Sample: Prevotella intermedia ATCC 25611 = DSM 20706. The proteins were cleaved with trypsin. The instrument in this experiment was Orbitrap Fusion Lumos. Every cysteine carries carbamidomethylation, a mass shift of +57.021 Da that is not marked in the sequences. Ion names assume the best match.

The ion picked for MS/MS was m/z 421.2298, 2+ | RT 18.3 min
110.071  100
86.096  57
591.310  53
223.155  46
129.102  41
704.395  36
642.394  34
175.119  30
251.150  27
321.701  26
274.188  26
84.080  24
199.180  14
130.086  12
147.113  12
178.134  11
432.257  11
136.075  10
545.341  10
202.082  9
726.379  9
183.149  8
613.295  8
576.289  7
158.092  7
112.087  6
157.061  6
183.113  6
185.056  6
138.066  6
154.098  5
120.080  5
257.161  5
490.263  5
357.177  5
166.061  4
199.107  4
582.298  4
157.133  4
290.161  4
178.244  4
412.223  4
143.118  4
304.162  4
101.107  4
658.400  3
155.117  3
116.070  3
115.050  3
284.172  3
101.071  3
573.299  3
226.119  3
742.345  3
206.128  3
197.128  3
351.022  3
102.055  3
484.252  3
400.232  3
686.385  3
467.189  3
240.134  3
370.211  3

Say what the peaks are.
y(1) at 175.119; y(2) at 274.188; y(4) at 490.263; y(5) at 591.310; y(6) at 704.395; b(2) at 251.150; y(1)-NH3 at 158.092; y(2)-NH3 at 257.161; y(5)-H2O at 573.299; y(6)-H2O at 686.385; a(2) at 223.155; precursor-H2O^2+ at 412.223; L/I immonium at 86.096; E immonium at 102.055; H immonium at 110.071; R-NH3 immonium at 112.087

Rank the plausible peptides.
HLTSEVR
Probability: 99%